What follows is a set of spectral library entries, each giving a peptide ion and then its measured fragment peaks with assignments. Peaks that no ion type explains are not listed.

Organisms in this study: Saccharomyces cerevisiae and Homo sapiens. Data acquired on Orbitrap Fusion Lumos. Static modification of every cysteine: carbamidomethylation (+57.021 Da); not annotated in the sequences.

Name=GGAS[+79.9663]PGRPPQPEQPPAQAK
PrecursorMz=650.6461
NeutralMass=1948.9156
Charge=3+
218.15/6 y2
227.10/14 internal-PE
255.11/22 b4-H3PO4
306.18/11 y6 2+
311.18/6 internal-PGR
331.67/6 b8-H3PO4 2+
352.16/5 b5-H3PO4
355.16/18 internal-QPE
380.20/6 b9-H3PO4 2+
394.21/6 internal-QPPA
444.23/33 b10-H3PO4 2+
483.26/30 y9 2+
493.22/6 b10 2+
514.30/17 y5
557.28/8 b12-H3PO4 2+
565.29/16 b7-H3PO4
611.35/100 y6
621.31/12 b13-H3PO4 2+
633.35/15 internal-PGRPPQ
644.34/13 y12 2+
663.26/12 b7
722.39/24 y13 2+
739.41/10 y7
750.90/17 y14 2+
790.92/5 y15-NH3 2+
799.43/63 y15 2+
833.94/9 y16-H3PO4 2+
868.45/7 y8
869.45/7 y17-H3PO4 2+
887.45/39 b10-H3PO4
965.51/60 y9
985.43/13 b10
1113.55/6 b12-H3PO4
1241.61/5 b13-H3PO4
Confidence: 99%